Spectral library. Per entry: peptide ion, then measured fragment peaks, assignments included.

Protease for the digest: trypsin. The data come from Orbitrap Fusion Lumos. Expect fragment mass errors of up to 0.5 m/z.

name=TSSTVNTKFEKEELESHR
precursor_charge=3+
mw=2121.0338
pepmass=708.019
Ion m/z,intensity [%],assignment
959.4,25,
946.4,21,
929.6,22,
924.3,34,y15^2
900.3,34,
899.3,37,y7
873.9,34,y14^2
865.1,36,
824.3,100,y13^2
822.3,21,
816.5,26,
815.4,19,
767.3,46,y12^2
758.1,33,
732.4,19,b13-H2O^2
717.4,27,
716.6,33,y11^2
652.8,35,
641.3,64,y5
627.2,21,
544.2,24,
536.0,19,
528.2,36,y4
514.7,28,y8^2
399.2,59,y3
359.2,37,
270.0,19,
258.0,28,b3-H2O
216.2,22,
214.1,29,
189.1,65,b2
175.2,65,y1
173.1,40,
171.2,38,
162.1,22,
161.1,76,a2
157.1,19,y1-H2O
143.0,38,
129.1,47,
116.1,40,
//
Probability: 0.99

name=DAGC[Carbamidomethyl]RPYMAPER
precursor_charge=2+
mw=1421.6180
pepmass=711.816
Ion m/z,intensity [%],assignment
916.4,7,
863.3,65,y7
845.4,15,y7-H2O
836.0,7,
820.2,7,b7
803.0,7,
766.0,7,
731.4,8,
703.2,23,
658.0,7,
654.3,100,y11^2
652.1,12,
649.2,9,
646.2,11,
642.6,9,
618.3,11,
603.0,8,
599.5,6,
560.1,13,b5
537.1,10,
532.2,8,a5
501.7,8,
498.9,6,
472.2,8,y4
422.8,11,
401.2,10,y3
384.3,24,
377.2,7,
357.1,8,
300.3,7,
275.2,10,
261.2,7,
240.1,8,
227.0,9,b3-NH3
200.2,7,
175.1,28,y1
171.1,8,
147.1,10,
129.1,21,
110.0,9,
//
Probability: 0.99

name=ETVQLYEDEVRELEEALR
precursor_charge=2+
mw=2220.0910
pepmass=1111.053
Ion m/z,intensity [%],assignment
882.6,7,y14^2
860.3,7,y7 isotope
859.3,11,y7
826.2,6,
822.8,6,
719.5,8,
680.3,32,y11^2
622.7,100,y10^2
618.2,6,
617.2,10,y5
613.8,14,
572.1,7,
571.1,6,b5
558.0,47,y9^2
554.2,6,
553.2,9,b5-H2O
526.2,7,
509.0,6,
489.2,8,y4 isotope
488.2,26,y4
472.2,6,
458.1,14,b4
359.1,28,y3
347.2,12,
342.1,11,y3-NH3
332.0,7,
330.1,12,b3
329.2,8,
312.1,18,b3-H2O
294.2,15,
271.1,11,y2-NH3
231.1,18,b2
228.1,23,
213.1,20,b2-H2O
202.9,8,a2
175.1,51,y1
158.1,6,
157.1,7,y1-H2O
136.0,8,immonium Y
102.0,6,a1
//
Probability: 0.99